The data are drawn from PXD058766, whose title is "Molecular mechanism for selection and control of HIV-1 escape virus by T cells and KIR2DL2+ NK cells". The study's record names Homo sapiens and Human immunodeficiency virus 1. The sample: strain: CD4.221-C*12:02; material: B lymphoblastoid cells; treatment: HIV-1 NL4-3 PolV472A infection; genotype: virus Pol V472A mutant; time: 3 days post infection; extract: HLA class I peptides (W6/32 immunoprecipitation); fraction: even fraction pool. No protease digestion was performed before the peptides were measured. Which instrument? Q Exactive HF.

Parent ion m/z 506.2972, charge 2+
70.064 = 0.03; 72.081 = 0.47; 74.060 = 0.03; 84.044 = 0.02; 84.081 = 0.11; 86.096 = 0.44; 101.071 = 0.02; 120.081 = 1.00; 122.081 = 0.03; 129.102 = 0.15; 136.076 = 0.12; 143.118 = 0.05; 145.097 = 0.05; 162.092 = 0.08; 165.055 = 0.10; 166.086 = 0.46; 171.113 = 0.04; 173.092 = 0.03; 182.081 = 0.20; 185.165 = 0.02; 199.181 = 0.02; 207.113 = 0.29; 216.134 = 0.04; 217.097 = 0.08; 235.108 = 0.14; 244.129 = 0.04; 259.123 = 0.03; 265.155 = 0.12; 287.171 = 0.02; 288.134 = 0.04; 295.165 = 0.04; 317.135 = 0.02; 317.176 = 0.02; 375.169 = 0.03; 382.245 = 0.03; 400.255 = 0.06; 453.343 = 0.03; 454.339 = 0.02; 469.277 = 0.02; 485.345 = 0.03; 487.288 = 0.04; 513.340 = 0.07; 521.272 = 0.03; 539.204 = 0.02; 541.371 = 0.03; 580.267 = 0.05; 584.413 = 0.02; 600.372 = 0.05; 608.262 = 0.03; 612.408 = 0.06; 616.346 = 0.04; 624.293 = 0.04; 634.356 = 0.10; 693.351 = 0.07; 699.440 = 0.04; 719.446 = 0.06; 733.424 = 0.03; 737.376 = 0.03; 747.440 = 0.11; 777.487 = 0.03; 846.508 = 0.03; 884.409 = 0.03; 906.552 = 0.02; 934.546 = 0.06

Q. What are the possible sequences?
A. FSASKIIVF, 0.99

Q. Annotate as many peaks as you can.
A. y1 166.086, y2 265.155, y7 777.487, b2 235.108, b5 521.272, b6 634.356, b7 747.440, b8 846.508, b2-18 217.097, b3-18 288.134, b4-18 375.169, b6-18 616.346, a2 207.113, a7 719.446, internal SK 216.134, internal ASK 287.171, internal ASKI 400.255, internal KIIV 454.339, imm V 72.081, imm K-17 84.081, imm L/I 86.096, imm F 120.081

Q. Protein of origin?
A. ATP-binding cassette sub-family C member 4 (ABCC4, O15439, Homo sapiens), residues 325 to 333.